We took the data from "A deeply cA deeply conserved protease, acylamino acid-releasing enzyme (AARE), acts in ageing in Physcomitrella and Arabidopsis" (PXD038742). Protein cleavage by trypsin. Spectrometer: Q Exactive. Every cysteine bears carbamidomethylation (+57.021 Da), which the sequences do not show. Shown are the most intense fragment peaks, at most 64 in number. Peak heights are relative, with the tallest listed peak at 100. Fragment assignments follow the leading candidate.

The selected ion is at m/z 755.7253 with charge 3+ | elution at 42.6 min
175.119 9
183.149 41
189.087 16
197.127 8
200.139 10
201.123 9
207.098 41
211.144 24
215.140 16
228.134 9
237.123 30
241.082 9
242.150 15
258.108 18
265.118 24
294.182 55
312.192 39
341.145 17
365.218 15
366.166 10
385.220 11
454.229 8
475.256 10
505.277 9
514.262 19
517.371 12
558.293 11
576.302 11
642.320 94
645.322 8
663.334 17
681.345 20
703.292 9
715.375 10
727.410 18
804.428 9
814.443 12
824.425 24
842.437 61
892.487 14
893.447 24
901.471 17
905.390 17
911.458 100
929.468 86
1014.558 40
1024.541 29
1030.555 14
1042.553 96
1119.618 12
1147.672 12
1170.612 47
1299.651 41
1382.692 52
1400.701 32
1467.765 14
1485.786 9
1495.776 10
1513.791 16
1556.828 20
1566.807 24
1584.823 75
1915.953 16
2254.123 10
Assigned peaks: 207.098 y2, 681.345 y6, 385.220 b3, 514.262 b4, 642.320 b5, 842.437 b7, 929.468 b8, 1042.553 b9, 1170.612 b10, 1299.651 b11, 1400.701 b12, 1513.791 b13, 1584.823 b14, 189.087 y2-H2O, 663.334 y6-H2O, 824.425 b7-H2O, 911.458 b8-H2O, 1024.541 b9-H2O, 1382.692 b12-H2O, 1495.776 b13-H2O, 1566.807 b14-H2O, 814.443 a7, 901.471 a8, 1014.558 a9, 1485.786 a13, 1556.828 a14, 183.149 int(PI-CO), 197.127 int(TL-H2O), 201.123 int(LS), 211.144 int(PI), 215.140 int(TL), 237.123 int(TY-CO), 242.150 int(QL), 258.108 int(EQ), 265.118 int(TY), 294.182 int(PIT-H2O), 312.192 int(PIT), 366.166 int(TYT), 475.256 int(PITY), 576.302 int(PITYT)
Candidate sequences:
* RVEEQLSSLQETLAPITYTS 99%
Molecular formula: C98H161N25O36 | Calculated mass: 2264.1536 Da | Precursor error: +0.2 ppm | Intensity explained: 82% | Order not shown by the fragments: R1-E3, L6-S7, P15-Y18, T19-S20